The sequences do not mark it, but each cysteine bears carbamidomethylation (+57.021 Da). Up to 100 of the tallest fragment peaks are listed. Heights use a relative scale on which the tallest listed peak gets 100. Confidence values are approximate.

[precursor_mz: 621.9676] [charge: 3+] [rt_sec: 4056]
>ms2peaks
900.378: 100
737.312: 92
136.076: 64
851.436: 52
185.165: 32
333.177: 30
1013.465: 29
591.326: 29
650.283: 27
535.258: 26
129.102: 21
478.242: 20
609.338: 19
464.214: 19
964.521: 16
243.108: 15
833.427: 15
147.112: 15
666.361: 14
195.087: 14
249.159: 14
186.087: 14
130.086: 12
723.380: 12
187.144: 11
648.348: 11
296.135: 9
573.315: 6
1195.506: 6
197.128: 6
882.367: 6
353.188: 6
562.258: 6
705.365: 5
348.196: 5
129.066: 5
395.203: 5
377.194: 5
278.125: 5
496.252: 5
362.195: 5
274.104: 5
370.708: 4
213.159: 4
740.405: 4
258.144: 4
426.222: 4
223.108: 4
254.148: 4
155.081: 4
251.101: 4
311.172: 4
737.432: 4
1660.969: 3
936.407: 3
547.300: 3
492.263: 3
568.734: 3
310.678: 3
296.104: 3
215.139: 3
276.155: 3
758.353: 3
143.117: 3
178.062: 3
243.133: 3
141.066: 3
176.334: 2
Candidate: GHTVTIGGQLYSDAMGEK
Confidence: firm
Modified residues: none; Elemental formula: C79H126N22O28S; Precursor mass error: -1.2 ppm; Backbone bonds with an ion: 16 of 17; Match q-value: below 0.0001; Source protein: Manganese-binding lipoprotein MntA (mntA, O34385); Residues: 266-283; Organism: Bacillus subtilis; Neutral mass: 1862.881 Da; Order not fixed by the main ion series: G1-H2
Annotation: {"129.10": "y1-H2O", "130.09": "y1-NH3", "136.08": "imm(Y)", "147.11": "y1", "186.09": "internal GQ", "187.14": "internal TI-CO", "195.09": "b2", "197.13": "internal TI-H2O", "215.14": "internal TI", "223.11": "internal YS-CO", "243.11": "internal GGQ", "251.10": "internal YS", "258.14": "y2-H2O", "274.10": "internal SDA", "276.16": "y2", "278.13": "b3-H2O", "296.14": "b3", "333.18": "y3", "353.19": "b8-H2O++", "362.20": "b8++", "377.19": "b4-H2O", "395.20": "b4", "426.22": "b9++", "464.21": "y4", "478.24": "b5-H2O", "496.25": "b5", "535.26": "y5", "562.26": "y10-H2O++", "591.33": "b6-H2O", "609.34": "b6", "648.35": "b7-H2O", "650.28": "y6", "666.36": "b7", "705.37": "b8-H2O", "723.38": "b8", "737.31": "y7", "833.43": "b9-H2O", "851.44": "b9", "882.37": "y8-H2O", "900.38": "y8", "964.52": "b10", "1013.47": "y9"}

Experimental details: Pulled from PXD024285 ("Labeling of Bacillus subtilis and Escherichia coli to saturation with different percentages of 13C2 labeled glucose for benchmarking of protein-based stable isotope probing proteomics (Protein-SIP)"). Species in the dataset: Escherichia coli and Bacillus subtilis subsp. subtilis 6051-HGW. Sample conditions: strain: ATCC 6051; material: cells; medium: Bacillus minimal medium with glucose; treatment: glucose-2-13C labeling; dose: 0% 13C2 glucose (natural abundance). Protease used: trypsin. Precursors were fragmented using HCD; instrument: Q Exactive Plus.